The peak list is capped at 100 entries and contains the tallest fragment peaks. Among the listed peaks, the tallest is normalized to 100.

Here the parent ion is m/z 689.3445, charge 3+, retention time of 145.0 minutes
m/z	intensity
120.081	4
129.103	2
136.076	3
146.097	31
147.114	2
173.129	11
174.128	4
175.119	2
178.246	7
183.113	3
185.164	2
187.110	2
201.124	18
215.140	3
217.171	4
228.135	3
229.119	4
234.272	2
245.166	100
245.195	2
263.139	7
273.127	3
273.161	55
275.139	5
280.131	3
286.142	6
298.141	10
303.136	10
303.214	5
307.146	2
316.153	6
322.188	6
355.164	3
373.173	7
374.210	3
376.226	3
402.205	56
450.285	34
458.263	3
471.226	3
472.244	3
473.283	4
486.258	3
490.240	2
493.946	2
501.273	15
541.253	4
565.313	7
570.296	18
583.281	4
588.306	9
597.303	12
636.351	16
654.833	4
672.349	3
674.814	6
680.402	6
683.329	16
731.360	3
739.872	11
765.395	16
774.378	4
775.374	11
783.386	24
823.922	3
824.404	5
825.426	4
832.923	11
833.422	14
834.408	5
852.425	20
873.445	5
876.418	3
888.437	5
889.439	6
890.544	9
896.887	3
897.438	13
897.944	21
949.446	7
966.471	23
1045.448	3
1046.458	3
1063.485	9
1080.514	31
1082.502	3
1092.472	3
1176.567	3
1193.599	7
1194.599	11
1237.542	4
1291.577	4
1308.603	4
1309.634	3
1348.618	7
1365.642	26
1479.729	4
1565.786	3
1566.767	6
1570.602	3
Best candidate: (+26.02)-VFEVSLGDLNNSEADFRK
Chance of being right: 90%
Mods: an acetaldehyde adduct on the N-terminus; Calculated mass: 2065.0116 Da; Matched intensity: 76%; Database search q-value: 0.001; Protein: Small ribosomal subunit protein eS1 (rps-3A, P48154); Residues: 64-81; Precursor neutral mass: 2065.012 Da; Order not fixed by the main ion series: V1-F2, G7-D8
Interpreted peaks:
147.114: y1
303.214: y2
450.285: y3
565.313: y4
636.351: y5
765.395: y6
852.425: y7
966.471: y8
1080.514: y9
1193.599: y10
597.303: y10++
1365.642: y12
683.329: y12++
739.872: y13++
783.386: y14++
832.923: y15++
897.438: y16++
273.161: b2
402.205: b3
501.273: b4
588.306: b5
873.445: b8
129.103: y1-H2O
834.408: y7-H2O
949.446: y8-NH3
1063.485: y9-NH3
1176.567: y10-NH3
1348.618: y12-NH3
674.814: y12-NH3++
731.360: y13-NH3++
774.378: y14-H2O++
823.922: y15-H2O++
824.404: y15-NH3++
888.437: y16-H2O++
570.296: b5-H2O
245.166: a2
374.210: a3
173.129: SL-CO internal
183.113: SL-H2O internal
187.110: VS internal
201.124: SL internal
228.135: LN internal
229.119: EV internal
286.142: LGD internal
298.141: EVS-H2O internal
316.153: EVS internal
373.173: SLGD internal
490.240: ADFR internal
120.081: immonium F
833.422: y15++ isotope
897.944: y16++ isotope
1194.599: y10 isotope

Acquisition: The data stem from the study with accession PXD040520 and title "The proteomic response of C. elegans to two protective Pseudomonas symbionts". The sample is from Caenorhabditis elegans. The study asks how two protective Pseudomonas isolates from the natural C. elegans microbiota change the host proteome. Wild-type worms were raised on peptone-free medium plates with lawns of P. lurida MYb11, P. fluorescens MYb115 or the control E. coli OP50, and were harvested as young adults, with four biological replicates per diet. For digestion, trypsin was used. Instrument and fragmentation method: Orbitrap Fusion Lumos, HCD.